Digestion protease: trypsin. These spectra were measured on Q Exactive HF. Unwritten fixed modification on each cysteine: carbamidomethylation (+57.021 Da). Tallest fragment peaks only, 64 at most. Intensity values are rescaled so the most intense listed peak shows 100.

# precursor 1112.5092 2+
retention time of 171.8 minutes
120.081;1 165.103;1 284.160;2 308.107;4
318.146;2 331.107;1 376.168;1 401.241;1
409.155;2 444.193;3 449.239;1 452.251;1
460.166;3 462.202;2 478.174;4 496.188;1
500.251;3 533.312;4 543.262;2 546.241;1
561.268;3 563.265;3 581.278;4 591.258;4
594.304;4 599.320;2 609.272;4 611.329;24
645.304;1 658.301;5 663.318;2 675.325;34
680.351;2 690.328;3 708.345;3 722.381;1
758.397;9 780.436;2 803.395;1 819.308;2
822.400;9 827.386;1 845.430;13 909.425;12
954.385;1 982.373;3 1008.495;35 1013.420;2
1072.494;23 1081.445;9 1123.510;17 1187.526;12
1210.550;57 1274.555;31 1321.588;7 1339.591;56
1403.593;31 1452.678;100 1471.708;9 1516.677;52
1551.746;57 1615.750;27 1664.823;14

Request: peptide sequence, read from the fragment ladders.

The neutral mass of the precursor (m/z 1112.5092, 2+) is 2223.004 Da.

For the y series, read from the C-terminus and start from water plus a proton (19.018):
y 675.325: +656.307 = a stretch that the mass alone does not identify
y 822.400: +147.075 = F
y 909.425: +87.025 = S
y 1072.494: +163.069 = Y
y 1187.526: +115.032 = D
y 1274.555: +87.029 = S
y 1403.593: +129.038 = E
y 1516.677: +113.084 = L/I
y 1615.750: +99.073 = V
How far from the last y ion to MH+? 608.26 = a stretch that the mass alone does not identify

With a proton (1.007) as the starting point, the b ladder from the N-terminus reads:
b2 308.107: +307.100 = a gap that could be C(+57.02) + F
b3 409.155: +101.048 = T
b4 496.188: +87.033 = S
b5 609.272: +113.084 = L/I
b6 708.345: +99.073 = V

So far the sequence reads [307.100 Da]TSLVLESDYSF[656.307 Da], with masses in place of the unread parts. Each L may be isoleucine.

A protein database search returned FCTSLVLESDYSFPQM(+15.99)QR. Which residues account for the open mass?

FC(+57.02) weighs 307.099, for the gap of 307.100.
PQM(+15.99)QR weighs 656.306, for the gap of 656.307.
Whole peptide: calculated 2222.998 Da, measured 2223.004.

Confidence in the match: almost certain, 99%
Peak assignments:
imm. F	120.081
b2	308.107
int. TSLV	401.241
b3	409.155
int. CTSL	462.202
b4-H2O	478.174
b4	496.188
a5	581.278
b5-H2O	591.258
b5	609.272
y5-CH4SO	611.329
y5-NH3	658.301
y5	675.325
b6-H2O	690.328
b6	708.345
y6-CH4SO	758.397
y6	822.400
y7-CH4SO	845.430
y7	909.425
y8-CH4SO	1008.495
y8	1072.494
y9	1187.526
y10-CH4SO	1210.550
y10	1274.555
y11-CH4SO	1339.591
y11	1403.593
y12-CH4SO	1452.678
y12	1516.677
y13-CH4SO	1551.746
y13	1615.750
y14-CH4SO	1664.823